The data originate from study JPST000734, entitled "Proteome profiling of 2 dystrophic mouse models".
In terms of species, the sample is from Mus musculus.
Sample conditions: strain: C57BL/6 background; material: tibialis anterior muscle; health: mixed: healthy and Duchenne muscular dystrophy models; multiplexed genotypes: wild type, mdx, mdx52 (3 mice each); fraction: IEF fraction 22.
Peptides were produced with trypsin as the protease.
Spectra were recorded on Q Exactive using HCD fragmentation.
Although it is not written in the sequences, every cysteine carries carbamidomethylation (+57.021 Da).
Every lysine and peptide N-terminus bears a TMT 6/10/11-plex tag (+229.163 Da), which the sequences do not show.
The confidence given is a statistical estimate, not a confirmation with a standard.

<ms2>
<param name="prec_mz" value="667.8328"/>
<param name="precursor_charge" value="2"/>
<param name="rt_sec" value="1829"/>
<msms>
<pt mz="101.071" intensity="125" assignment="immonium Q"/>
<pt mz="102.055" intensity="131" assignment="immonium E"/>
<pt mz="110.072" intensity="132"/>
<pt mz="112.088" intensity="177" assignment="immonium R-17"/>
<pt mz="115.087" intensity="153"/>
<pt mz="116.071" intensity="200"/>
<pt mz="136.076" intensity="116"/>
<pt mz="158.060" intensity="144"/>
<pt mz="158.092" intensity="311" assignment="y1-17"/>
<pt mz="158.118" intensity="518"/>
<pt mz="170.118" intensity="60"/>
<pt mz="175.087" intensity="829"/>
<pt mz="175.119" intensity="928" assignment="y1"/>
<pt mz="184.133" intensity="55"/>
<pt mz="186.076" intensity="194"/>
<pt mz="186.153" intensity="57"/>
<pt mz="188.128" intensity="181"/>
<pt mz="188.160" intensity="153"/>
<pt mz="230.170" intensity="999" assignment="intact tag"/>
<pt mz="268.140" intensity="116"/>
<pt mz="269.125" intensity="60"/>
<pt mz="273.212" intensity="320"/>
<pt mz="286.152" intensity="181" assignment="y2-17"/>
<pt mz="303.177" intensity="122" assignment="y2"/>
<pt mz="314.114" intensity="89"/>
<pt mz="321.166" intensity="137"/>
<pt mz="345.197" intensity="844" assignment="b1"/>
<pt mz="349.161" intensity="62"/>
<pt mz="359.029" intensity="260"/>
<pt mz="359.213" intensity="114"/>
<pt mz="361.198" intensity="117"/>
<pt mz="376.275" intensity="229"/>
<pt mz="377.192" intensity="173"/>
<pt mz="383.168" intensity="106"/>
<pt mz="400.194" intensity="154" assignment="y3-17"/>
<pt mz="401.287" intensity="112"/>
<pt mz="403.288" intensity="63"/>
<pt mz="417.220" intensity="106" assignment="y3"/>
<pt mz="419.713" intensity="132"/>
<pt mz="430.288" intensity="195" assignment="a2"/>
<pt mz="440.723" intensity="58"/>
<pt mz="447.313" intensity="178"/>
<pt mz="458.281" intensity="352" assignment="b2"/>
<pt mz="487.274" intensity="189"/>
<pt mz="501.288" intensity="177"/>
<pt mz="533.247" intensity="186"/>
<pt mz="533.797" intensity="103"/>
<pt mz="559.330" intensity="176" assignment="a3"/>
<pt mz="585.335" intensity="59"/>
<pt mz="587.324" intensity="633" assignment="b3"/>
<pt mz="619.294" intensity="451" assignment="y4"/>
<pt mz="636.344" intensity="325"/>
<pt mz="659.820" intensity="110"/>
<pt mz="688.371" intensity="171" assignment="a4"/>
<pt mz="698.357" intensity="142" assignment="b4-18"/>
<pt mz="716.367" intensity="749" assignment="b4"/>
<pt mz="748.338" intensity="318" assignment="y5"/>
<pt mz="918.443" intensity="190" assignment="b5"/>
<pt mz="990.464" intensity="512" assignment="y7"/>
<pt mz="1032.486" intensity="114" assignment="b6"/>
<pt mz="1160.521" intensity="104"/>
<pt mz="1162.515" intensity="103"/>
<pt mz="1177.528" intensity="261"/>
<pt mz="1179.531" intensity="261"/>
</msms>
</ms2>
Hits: {"DLEEW[Oxidation]NQR": "fairly confident"}
PTMs: oxidation on W5
Molecular formula: C54[13C]4H88N15[15N]O20
Calculated mass: 1333.6465 Da
Error: +3.4 ppm
Matched intensity: 54%
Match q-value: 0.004
Protein: Clathrin light chain B (Cltb, Q6IRU5)
Residues: 135-142
Observed mass: 1333.651 Da